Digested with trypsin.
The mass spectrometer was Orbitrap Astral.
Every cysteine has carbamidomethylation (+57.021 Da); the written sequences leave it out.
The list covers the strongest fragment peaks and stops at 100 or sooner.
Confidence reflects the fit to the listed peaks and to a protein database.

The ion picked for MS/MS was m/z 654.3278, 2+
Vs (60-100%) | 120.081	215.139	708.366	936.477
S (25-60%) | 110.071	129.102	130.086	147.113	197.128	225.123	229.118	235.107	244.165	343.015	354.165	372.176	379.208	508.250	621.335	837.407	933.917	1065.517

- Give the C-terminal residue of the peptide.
  Arginine, i.e. R.

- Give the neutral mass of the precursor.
  1306.641 Da, which is the difference m/z − 1.00728 multiplied by 2.

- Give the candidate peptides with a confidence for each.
  ELEVESIEFGR, 0.99

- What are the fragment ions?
  120.081: F immonium, 215.139: a2, 225.123: b2-H2O, 229.118: int EV, 354.165: b3-H2O, 372.176: b3, 379.208: y3, 508.250: y4, 621.335: y5, 708.366: y6, 837.407: y7, 936.477: y8, 1065.517: y9

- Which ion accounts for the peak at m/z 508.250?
  At m/z 508.250: y4, corresponding to the last 4 residues (EFGR), charge 1+.

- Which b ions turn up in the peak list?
  b3.